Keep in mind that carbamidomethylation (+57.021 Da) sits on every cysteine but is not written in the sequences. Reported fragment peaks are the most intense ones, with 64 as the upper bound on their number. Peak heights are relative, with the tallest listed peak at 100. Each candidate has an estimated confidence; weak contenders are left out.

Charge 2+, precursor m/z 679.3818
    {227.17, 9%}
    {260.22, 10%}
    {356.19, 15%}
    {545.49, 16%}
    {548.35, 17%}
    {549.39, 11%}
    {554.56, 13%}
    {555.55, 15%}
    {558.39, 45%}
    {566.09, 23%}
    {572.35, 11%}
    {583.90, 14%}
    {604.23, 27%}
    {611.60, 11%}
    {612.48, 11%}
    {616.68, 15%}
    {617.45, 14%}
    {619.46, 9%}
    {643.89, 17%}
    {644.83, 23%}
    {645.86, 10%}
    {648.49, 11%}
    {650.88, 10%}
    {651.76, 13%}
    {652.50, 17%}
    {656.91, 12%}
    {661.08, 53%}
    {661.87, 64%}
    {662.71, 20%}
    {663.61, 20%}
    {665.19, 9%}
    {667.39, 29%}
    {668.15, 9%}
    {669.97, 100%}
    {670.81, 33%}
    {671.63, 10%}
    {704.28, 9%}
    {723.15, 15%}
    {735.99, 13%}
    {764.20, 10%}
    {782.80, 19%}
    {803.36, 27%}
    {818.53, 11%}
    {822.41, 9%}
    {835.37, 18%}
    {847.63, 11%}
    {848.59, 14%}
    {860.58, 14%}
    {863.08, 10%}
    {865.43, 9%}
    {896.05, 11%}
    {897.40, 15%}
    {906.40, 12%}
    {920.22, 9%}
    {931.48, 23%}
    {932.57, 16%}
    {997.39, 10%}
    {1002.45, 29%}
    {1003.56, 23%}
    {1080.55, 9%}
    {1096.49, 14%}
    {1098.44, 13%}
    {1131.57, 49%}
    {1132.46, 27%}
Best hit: LLEAQEETAILK
Confidence in the match: 99%
Modified residues: none | Precursor error: -0.7 ppm | Intensity explained: 34% | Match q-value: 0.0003 | Precursor neutral mass: 1356.749 Da | Order not shown by the fragments: T8-I10, L11-K12
Labelled peaks: precursor-H2O++ 669.97, y10 1131.57, y9 1002.45, b6-NH3 667.39, y7 803.36, y10 isotope 1132.46, y9 isotope 1003.56, y8 931.48, y5 545.49, y8 isotope 932.57, b8-NH3 897.40, b3 356.19, b10 1098.44, y2 260.22, b10-H2O 1080.55, b2 227.17

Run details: The sample material stems from Ceratopteris richardii. Recorded for this sample: run type: fraction series; material: frond extract; extract: native extract, size exclusion chromatography. The digesting enzyme was trypsin. Measurements were performed with Orbitrap Fusion as the instrument. Expect fragment mass errors of up to 0.5 m/z.